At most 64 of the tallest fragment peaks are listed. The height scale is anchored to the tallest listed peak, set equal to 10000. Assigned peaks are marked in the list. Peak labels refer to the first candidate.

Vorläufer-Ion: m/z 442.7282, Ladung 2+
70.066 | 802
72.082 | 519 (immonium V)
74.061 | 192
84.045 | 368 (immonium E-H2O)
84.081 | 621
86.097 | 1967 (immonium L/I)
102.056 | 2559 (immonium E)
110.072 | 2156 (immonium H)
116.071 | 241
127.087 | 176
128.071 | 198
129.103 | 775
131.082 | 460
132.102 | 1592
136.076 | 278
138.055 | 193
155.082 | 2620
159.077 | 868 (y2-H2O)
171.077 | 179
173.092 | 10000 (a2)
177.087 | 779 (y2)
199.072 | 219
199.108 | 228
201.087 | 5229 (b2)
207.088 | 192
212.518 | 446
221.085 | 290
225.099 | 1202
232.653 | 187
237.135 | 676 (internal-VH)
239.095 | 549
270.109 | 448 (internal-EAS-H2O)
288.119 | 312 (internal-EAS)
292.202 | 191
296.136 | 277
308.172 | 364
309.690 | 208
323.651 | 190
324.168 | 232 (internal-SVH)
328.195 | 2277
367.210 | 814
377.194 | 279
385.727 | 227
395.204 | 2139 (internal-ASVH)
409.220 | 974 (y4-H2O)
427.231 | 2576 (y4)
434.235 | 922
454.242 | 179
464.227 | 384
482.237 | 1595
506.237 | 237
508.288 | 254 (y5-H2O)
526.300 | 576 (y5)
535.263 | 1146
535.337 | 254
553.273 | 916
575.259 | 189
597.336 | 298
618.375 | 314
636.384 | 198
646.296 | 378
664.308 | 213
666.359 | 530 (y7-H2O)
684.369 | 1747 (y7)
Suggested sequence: AEASVHLSA
Assignment confidence: 0.65
Alternatives: AESAVHLSA (confidence 0.35)
The peaks leave doubt about the order of one residue pair.
Neutral mass: 883.442 Da

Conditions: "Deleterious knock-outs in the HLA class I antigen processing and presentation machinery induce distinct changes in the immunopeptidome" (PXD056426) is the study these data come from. Sample origin: Homo sapiens. The study examines how knocking out single genes of the HLA class I antigen processing and presentation machinery (B2M, TAP1, TAP2, TAPBP, IRF2, PDIA3, ERAP1, GANAB, SPPL3, CANX, CALR) in isogenic HAP1 cells changes the presented immunopeptidome compared with wild type cells. Three biological replicates per clone were immunoprecipitated for HLA-I peptides and measured by DDA and DIA, alongside shotgun proteomics. No protease was added before measurement. Tandem mass spectra were obtained on Q Exactive HF by means of HCD fragmentation.